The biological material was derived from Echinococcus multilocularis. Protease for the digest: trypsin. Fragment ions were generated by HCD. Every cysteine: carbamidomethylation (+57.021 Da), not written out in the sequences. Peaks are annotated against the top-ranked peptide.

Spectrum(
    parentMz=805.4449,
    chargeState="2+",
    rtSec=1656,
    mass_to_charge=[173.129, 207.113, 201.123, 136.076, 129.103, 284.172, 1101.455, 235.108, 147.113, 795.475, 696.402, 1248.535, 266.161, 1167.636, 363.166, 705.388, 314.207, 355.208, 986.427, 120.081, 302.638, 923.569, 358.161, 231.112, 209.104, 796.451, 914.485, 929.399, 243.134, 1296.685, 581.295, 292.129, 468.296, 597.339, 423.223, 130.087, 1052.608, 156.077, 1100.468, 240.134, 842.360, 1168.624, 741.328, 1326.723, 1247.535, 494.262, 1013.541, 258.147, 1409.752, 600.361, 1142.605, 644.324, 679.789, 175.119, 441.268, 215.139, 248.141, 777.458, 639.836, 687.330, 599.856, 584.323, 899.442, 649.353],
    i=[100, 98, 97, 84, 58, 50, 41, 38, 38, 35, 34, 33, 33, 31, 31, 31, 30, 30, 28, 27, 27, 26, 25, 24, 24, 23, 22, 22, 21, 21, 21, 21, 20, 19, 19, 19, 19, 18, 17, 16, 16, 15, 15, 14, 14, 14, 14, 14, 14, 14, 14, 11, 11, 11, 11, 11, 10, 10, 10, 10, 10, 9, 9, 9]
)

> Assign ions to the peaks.
m/z 147.113: y1
m/z 284.172: y2
m/z 355.208: y3
m/z 468.296: y4
m/z 597.339: y5
m/z 696.402: y6
m/z 795.475: y7
m/z 923.569: y8
m/z 1052.608: y9
m/z 1167.636: y10
m/z 584.323: y10(2+)
m/z 1296.685: y11
m/z 1409.752: y12
m/z 705.388: y12(2+)
m/z 201.123: b2
m/z 314.207: b3
m/z 687.330: b6
m/z 914.485: b8
m/z 1013.541: b9
m/z 1142.605: b10
m/z 1326.723: b12
m/z 129.103: y1-H2O
m/z 130.087: y1-NH3
m/z 266.161: y2-H2O
m/z 777.458: y7-H2O
m/z 639.836: y11-H2O(2+)
m/z 173.129: a2
m/z 796.451: precursor-H2O(2+)
m/z 209.104: internal-AH
m/z 215.139: internal-LE-CO
m/z 240.134: internal-EK-H2O
m/z 243.134: internal-LE
m/z 258.147: internal-EK
m/z 358.161: internal-LED
m/z 441.268: internal-VVEI

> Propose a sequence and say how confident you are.
SLLEDEKVVEIAHK
Estimated probability: 0.99

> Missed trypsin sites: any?
1 left uncut: after K7.